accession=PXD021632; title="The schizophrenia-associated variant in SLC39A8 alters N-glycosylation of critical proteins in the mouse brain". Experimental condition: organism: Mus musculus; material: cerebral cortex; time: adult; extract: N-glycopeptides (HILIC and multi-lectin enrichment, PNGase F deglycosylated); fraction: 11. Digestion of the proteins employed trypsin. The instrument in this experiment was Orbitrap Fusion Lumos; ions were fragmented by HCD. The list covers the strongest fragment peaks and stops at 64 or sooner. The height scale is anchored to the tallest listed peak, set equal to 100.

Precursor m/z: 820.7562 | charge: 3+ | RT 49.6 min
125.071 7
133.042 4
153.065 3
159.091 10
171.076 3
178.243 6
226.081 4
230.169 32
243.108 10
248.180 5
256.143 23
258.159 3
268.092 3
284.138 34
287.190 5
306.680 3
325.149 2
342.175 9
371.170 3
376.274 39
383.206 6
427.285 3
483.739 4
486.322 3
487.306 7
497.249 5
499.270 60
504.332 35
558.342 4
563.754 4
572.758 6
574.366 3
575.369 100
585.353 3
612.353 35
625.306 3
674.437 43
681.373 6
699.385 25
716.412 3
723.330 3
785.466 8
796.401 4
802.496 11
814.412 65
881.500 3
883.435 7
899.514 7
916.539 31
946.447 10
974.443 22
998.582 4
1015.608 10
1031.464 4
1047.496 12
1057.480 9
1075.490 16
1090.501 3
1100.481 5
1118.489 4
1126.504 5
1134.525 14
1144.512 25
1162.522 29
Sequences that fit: {"(tmt)-GPDLSN(deam)C(cam)TSPWVNQVAQK(tmt)": "99%"}
Elemental formula: C101[13C]8H172N26[15N]2O34S
Theoretical neutral mass: 2459.2521 Da
Explained intensity: 89%
Bonds covered: 15 of 17
Order not fixed by the main ion series: P2-D3, P10-W11
Matched peaks: {"Imm-C(cam)": 133.042, "Imm-W": 159.091, "cleaved tag": 230.169, "internal-NQ": 243.108, "internal-PW-CO": 256.143, "internal-PW": 284.138, "b1": 287.190, "internal-VNQ": 342.175, "internal-SPW": 371.170, "y1": 376.274, "internal-PWV": 383.206, "y2-H2O": 486.322, "y2-NH3": 487.306, "internal-PWVN": 497.249, "b3": 499.270, "y2": 504.332, "y3-NH3": 558.342, "y3": 575.369, "b4": 612.353, "internal-PWVNQ": 625.306, "y4": 674.437, "b5-H2O": 681.373, "b5": 699.385, "y5-NH3": 785.466, "b6-H2O": 796.401, "y5": 802.496, "b6": 814.412, "y6-NH3": 899.514, "y6": 916.539, "a7": 946.447, "b7": 974.443, "y7-NH3": 998.582, "y7": 1015.608, "a8": 1047.496, "b8-H2O": 1057.480, "b8": 1075.490, "a9": 1134.525, "b9-H2O": 1144.512, "b9": 1162.522}